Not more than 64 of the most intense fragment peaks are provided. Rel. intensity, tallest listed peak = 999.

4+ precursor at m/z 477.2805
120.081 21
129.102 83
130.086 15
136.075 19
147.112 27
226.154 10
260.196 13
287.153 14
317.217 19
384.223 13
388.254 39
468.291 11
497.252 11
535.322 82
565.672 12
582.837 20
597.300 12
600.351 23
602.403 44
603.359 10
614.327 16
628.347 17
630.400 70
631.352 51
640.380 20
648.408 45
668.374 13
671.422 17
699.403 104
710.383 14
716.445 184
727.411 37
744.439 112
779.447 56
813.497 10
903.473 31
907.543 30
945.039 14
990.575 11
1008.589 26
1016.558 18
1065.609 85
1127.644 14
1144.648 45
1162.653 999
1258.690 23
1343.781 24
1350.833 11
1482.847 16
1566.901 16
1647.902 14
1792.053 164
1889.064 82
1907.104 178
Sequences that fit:
- NPKKYIPGTKMIFAGLK: 0.50
- NPKKYIPGTKMIFAGIK: 0.50
The sequence fits with Ile and with Leu.
Annotation, assuming the first:
- 1162.653: y11
- 716.445: a6
- 1792.053: y16
- 744.439: b6
- 1065.609: y10
- 129.102: y1-H2O
- 535.322: y5
- 779.447: y7
- 631.352: b5
- 648.408: y6
- 1144.648: y11-H2O
- 388.254: y4
- 727.411: b6-NH3
- 907.543: y8
- 147.112: y1
- 1008.589: y9
- 1258.690: b11
- 120.081: imm. F
- 136.075: imm. Y
- 317.217: y3
- 628.347: int(PGTKMI)
- 614.327: b5-NH3
- 1566.901: y14
- 130.086: y1-NH3
- 1127.644: b10
- 384.223: int(PGTK)
- 260.196: y2
- 565.672: y15+++
- 990.575: y9-H2O
- 468.291: b4
- 226.154: int(PK)
- 603.359: a5

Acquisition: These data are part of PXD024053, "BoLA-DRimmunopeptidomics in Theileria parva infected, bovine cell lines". Organism(s): Bos taurus. A protease was not used on the sample before the peptides were measured.